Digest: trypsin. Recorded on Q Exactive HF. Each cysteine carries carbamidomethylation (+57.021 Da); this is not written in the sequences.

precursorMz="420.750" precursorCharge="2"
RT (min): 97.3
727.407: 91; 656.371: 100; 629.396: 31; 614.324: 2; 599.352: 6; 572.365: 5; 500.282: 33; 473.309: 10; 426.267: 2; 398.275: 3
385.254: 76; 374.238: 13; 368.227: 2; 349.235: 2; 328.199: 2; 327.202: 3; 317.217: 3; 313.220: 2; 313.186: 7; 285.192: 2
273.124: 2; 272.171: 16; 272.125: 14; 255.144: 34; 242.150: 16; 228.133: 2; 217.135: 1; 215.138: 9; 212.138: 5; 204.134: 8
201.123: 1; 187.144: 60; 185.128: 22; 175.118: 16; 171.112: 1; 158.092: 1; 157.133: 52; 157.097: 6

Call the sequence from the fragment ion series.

A neutral mass of 839.485 Da follows from the precursor at m/z 420.750 with charge 2+.

The y-ion series, read from the C-terminus, with a start of 19.018 (water plus a proton):
y1 175.118: +156.100 = R
y2 272.171: +97.053 = P
y3 385.254: +113.083 = L/I
y4 500.282: +115.028 = D
y5 599.352: +99.070 = V
y6 656.371: +57.019 = G
y7 727.407: +71.036 = A
Subtract the last y ion from the whole peptide (MH+): 113.09 = L/I

We read the b series from the N-terminus, starting from a proton (1.007):
b2 185.128: +184.121 = a gap that fits A + L/I (order open)
b3 242.150: +57.022 = G

The peptide assignment is IAGVDLPR, for which the calculated mass is 839.487 Da. The mass differences alone cannot distinguish L from I.

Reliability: 99%
Annotation: 175.118 is y1 | 272.171 is y2 | 385.254 is y3 | 500.282 is y4 | 599.352 is y5 | 656.371 is y6 | 727.407 is y7 | 185.128 is b2 | 242.150 is b3 | 158.092 is y1-NH3 | 255.144 is y2-NH3 | 368.227 is y3-NH3 | 157.133 is a2 | 157.097 is int GV | 228.133 is int AGV | 272.125 is int GVD